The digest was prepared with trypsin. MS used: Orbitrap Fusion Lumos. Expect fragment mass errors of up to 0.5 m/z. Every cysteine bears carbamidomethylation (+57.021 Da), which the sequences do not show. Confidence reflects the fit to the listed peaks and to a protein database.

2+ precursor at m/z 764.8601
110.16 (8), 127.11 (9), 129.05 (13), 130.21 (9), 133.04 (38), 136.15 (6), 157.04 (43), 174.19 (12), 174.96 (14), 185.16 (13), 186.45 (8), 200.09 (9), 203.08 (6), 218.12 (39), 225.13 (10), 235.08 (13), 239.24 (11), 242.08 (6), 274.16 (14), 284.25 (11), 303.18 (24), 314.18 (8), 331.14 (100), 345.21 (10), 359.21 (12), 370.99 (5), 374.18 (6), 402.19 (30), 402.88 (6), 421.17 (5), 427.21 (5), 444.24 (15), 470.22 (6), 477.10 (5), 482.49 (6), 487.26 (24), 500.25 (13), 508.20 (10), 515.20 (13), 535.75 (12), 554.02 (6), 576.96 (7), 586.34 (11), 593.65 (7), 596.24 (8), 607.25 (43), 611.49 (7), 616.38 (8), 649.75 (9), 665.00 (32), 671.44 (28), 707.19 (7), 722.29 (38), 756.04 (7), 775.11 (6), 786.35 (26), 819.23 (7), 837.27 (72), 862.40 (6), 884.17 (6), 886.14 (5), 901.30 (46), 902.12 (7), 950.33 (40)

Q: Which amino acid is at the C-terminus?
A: It is arginine (R).

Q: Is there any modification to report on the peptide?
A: Yes. To be listed: oxidation on M11.

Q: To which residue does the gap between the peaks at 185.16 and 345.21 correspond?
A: A gap of 160.05 fits cysteine (C) with carbamidomethylation, residue mass 160.03.

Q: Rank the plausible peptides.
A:
- AICGLIDDYSM(+15.99)VR: 0.99

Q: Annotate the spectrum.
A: 136.15: immonium Y, 157.04: a2, 174.96: y1, 185.16: b2, 274.16: y2, 345.21: b3, 374.18: a4, 402.19: b4, 421.17: y3, 487.26: a5, 508.20: y4, 515.20: b5, 671.44: y5, 756.04: precursor-H2O^2+, 786.35: y6, 901.30: y7, 902.12: y7 M+1

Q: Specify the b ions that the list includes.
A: b2, b3, b4 and b5.

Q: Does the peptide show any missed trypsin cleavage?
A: Count: 0.